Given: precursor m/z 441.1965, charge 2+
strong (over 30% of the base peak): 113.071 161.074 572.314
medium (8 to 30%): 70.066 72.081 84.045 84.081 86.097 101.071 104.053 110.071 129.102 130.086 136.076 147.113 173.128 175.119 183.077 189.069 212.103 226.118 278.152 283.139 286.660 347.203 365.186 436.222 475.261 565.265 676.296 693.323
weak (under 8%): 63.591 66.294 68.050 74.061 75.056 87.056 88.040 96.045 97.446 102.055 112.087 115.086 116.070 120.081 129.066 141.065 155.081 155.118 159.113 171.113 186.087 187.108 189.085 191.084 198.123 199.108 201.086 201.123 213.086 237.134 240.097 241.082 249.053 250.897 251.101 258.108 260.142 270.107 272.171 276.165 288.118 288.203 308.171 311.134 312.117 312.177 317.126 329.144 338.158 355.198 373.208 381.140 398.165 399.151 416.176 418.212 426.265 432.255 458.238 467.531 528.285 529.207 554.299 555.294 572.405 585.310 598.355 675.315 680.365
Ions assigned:
- 161.074: a2
- 101.071: imm(Q)
- 676.296: y6-NH3
- 129.102: y1-H2O
- 693.323: y6
- 147.113: y1
- 104.053: imm(M)
- 84.081: imm(K-NH3)
- 283.139: y5++
- 365.186: y3
- 436.222: y4
- 565.265: y5
- 189.069: b2
- 84.045: imm(E-H2O)
- 278.152: y2
- 130.086: y1-NH3
- 338.158: y6-H2O++
- 675.315: y6-H2O
- 102.055: imm(E)
- 311.134: int QEA-H2O
- 416.176: int QEAS
- 288.118: int EAS
- 270.107: int EAS-H2O
- 317.126: b3
- 260.142: y2-H2O
- 418.212: y4-H2O
- 329.144: int QEA
Top candidate: GMQEASMK (very strong)
PTMs: none | Chemical formula: C34H60N10O13S2 | Theoretical neutral mass: 880.3783 Da | Mass error: +0.2 ppm | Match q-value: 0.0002 | Order taken from the database: G1-M2

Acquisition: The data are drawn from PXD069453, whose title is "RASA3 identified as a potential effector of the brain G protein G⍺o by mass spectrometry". Source species: Mus musculus. The sample: material: whole brain lysate immunoprecipitate; treatment: anti-Gαo IP, GTPγS; dose: 100 µM nucleotide; extract: gel plug in-gel tryptic digest. Digestion of the proteins employed trypsin. Mass spectrometer: Q Exactive Plus. Fragmentation method: HCD.